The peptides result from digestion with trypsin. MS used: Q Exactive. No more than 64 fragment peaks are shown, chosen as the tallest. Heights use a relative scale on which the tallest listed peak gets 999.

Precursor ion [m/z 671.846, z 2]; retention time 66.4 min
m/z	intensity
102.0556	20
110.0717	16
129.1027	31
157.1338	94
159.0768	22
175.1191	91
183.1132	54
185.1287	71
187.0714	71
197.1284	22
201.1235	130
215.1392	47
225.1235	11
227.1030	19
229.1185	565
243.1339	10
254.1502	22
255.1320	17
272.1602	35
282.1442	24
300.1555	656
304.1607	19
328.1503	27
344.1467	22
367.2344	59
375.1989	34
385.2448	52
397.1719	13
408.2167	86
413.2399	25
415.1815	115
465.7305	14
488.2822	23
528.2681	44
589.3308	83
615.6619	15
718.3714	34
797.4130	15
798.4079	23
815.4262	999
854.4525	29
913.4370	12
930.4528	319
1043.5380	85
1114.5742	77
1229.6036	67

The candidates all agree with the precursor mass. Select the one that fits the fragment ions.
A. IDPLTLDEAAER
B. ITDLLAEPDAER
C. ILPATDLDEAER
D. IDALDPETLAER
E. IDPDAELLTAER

D: IDALDPETLAER. Count the b and y ions that match: 6 for A, 5 for B, 4 for C, 17 for D and 7 for E.

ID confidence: very strong
Ions assigned: y1 175.1191, y2 304.1607, y3 375.1989, y4 488.2822, y5 589.3308, y6 718.3714, y7 815.4262, y7^2 408.2167, y8 930.4528, y8^2 465.7305, y9 1043.5380, y10 1114.5742, y11 1229.6036, b2 229.1185, b3 300.1555, b4 413.2399, b5 528.2681, y7-18 797.4130, b3-18 282.1442, a2 201.1235, a3 272.1602, a4 385.2448, AL-28 internal 157.1338, DA-28 internal 159.0768, AL internal 185.1287, DA internal 187.0714, TL-18 internal 197.1284, TL internal 215.1392, PE internal 227.1030, PET internal 328.1503, DALD internal 415.1815, imm. E 102.0556